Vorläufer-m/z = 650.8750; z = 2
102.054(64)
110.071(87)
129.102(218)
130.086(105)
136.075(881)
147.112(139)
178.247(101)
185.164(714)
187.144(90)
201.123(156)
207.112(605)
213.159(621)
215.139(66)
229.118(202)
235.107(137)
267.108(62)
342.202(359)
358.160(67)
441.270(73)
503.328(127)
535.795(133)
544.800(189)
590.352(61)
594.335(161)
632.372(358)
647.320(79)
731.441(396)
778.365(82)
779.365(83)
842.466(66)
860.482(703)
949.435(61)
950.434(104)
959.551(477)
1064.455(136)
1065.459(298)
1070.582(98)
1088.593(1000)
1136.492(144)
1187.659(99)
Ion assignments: 147.112 (y1 +K); 503.328 (y4 +SLR); 632.372 (y5 +E); 731.441 (y6 +V); 860.482 (y7 +E); 959.551 (y8 +V); 1088.593 (y9 +E); 544.800 (y9++); 1187.659 (y10 +V); 594.335 (y10++); 213.159 (b2 +IV); 342.202 (b3 +E); 441.270 (b4 +V); 129.102 (y1-H2O); 130.086 (y1-NH3); 842.466 (y7-H2O); 1070.582 (y9-H2O); 535.795 (y9-H2O++); 185.164 (a2); 201.123 (int SL); 229.118 (int VE); 358.160 (int EVE); 102.054 (Imm-E)
Ranked matches:
* IVEVEVESLRK (confident, 99%)
Elemental formula: C57H101N15O19 | Precursor mass error: -3.4 ppm | Bond coverage: 8 of 10 | Organism: Prevotella intermedia | Neutral mass: 1299.735 Da | Order not shown by the fragments: S8-R10

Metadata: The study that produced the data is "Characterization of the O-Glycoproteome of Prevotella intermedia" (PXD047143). The sample was sourced from Prevotella intermedia ATCC 25611 = DSM 20706. Sample conditions: strain: ATCC 25611. Protease for the digest: trypsin. The mass spectrometer was Orbitrap Fusion Lumos.